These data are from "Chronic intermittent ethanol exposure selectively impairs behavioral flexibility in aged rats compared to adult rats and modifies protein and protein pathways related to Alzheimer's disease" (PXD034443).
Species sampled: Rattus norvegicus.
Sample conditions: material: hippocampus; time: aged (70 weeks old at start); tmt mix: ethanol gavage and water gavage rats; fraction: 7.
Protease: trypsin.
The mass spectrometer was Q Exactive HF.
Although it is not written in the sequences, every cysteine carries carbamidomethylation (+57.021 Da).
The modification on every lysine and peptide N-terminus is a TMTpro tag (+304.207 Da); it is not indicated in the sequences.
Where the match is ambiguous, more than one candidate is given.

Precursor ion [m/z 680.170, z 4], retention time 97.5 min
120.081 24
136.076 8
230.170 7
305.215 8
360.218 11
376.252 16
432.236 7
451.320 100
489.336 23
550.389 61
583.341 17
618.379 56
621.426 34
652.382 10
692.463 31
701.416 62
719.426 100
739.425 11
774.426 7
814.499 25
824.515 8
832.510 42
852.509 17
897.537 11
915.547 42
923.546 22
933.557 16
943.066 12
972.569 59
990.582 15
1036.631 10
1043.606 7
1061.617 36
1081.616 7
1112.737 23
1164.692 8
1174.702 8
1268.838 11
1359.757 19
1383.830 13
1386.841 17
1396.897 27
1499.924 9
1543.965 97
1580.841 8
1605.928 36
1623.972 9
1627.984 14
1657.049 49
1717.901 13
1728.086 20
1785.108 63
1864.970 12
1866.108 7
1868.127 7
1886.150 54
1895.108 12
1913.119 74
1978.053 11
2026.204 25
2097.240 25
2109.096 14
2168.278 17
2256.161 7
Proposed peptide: ALETLTGALFQRPPLIAAVK
Conf.: 0.99
Alternatives: n/a
Modified residues: only the fixed ones
Elemental formula: C114[13C]14H215N27[15N]4O32
Intensity explained: 80%
Bond coverage: 17 of 19
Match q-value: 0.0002
Protein match: H/ACA ribonucleoprotein complex subunit DKC1 (Dkc1, P40615)
Position in protein: 173-192
Organism: Rattus norvegicus
Neutral mass: 2716.651 Da
Order not shown by the fragments: P13-L15
Ions assigned: imm. F at 120.081, tag ion at 305.215, b1 at 376.252, internal-FQR at 432.236, y1 at 451.320, b2 at 489.336, y2 at 550.389, b3 at 618.379, y3 at 621.426, y4 at 692.463, b4-H2O at 701.416, b4 at 719.426, b5-H2O at 814.499, b5 at 832.510, b6-H2O at 915.547, b6 at 933.557, b7-H2O at 972.569, b7 at 990.582, b8-H2O at 1043.606, b8 at 1061.617, y8 at 1112.737, b9 at 1174.702, y9 at 1268.838, y10 at 1396.897, y11 at 1543.965, b12 at 1605.928, y12 at 1657.049, y13 at 1728.086, y14 at 1785.108, y15 at 1886.150, b15-H2O at 1895.108, b15 at 1913.119, b16 at 2026.204, b17 at 2097.240, b18 at 2168.278